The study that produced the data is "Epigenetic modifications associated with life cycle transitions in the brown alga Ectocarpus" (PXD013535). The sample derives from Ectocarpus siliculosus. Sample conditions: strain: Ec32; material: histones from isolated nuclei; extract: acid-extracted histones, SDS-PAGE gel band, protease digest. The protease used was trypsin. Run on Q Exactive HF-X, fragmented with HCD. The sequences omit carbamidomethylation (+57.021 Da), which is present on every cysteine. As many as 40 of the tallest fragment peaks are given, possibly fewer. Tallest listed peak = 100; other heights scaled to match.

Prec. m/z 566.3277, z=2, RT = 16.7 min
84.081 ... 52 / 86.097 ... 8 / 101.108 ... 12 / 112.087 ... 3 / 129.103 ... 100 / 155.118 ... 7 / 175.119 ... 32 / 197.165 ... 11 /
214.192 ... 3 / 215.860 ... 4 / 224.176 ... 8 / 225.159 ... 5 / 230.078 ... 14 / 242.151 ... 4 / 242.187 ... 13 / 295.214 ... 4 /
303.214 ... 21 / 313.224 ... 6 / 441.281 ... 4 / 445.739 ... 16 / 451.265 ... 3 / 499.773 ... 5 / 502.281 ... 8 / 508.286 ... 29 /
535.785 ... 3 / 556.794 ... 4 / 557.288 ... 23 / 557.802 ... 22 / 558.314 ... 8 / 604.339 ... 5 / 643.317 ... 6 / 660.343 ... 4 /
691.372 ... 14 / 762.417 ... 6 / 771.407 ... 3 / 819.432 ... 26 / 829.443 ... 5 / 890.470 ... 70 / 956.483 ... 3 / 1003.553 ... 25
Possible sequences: {"KLAGASATEKR": "99%"}
Modified residues: none | Precursor error: +0.1 ppm | Explained intensity: 58% | Bonds covered: 8 of 10 | Source protein: 60S ribosomal protein L36 (Esi_0200_0017, D7FQH6) | Precursor neutral mass: 1130.641 Da
Peak assignments: y9 at 890.470; immonium K-NH3 at 84.081; y1 at 175.119; y8 at 819.432; y10 at 1003.553; y2 at 303.214; y9++ at 445.739; y6 at 691.372; b2 at 242.187; a1 at 101.108; y10++ at 502.281; immonium L/I at 86.097; b2-H2O at 224.176; b3 at 313.224; y7 at 762.417; b2-NH3 at 225.159; y5 at 604.339; b9 at 829.443; b5 at 441.281; b3-H2O at 295.214; internal-LAG at 242.151; a2 at 214.192; immonium R-NH3 at 112.087